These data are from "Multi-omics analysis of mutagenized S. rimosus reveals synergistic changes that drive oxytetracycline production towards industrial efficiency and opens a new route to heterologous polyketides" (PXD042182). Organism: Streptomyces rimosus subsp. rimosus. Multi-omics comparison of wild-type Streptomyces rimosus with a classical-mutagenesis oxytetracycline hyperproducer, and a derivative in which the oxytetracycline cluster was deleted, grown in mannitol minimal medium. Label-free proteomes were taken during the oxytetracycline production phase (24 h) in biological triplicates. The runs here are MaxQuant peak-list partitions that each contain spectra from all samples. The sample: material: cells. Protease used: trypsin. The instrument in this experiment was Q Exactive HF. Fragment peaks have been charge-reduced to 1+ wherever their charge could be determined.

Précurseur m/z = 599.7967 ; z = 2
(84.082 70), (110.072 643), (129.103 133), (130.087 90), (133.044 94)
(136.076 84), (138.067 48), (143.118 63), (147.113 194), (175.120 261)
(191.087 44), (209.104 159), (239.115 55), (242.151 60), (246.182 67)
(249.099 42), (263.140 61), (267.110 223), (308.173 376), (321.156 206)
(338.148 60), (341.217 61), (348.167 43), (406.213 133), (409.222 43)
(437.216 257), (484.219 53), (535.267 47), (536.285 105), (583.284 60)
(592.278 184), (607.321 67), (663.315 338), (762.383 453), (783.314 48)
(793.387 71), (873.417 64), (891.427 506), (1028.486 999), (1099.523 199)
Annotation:
- y1 +K, 147.113
- y2 +V, 246.182
- y3 +C(+57.02), 406.213
- y5 +GE, 592.278
- y6 +A, 663.315
- y7 +V, 762.383
- y8 +E, 891.427
- y9 +H, 1028.486
- y10 +A, 1099.523
- b3 +VAH, 308.173
- b4 +E, 437.216
- b5 +V, 536.285
- b6 +A, 607.321
- b8 +GE, 793.387
- y1-H2O, 129.103
- y1-NH3, 130.087
- y8-H2O, 873.417
- a2, 143.118
- a4, 409.222
- int(AH), 209.104
- int(HE-CO), 239.115
- int(HE-H2O), 249.099
- int(HE), 267.110
- int(AHE), 338.148
- imm(K-NH3), 84.082
- imm(H), 110.072
- imm(C(cam)), 133.044
Peptide matches:
1. VAHEVAGEC(+57.02)VK: 0.99
Error: -2.0 ppm
Explained intensity: 84%
Backbone bonds with an ion: 9 of 10
Source protein: Argininosuccinate lyase (argH, A0ABY3ZA43)
Location: 391-401
Neutral mass: 1197.579 Da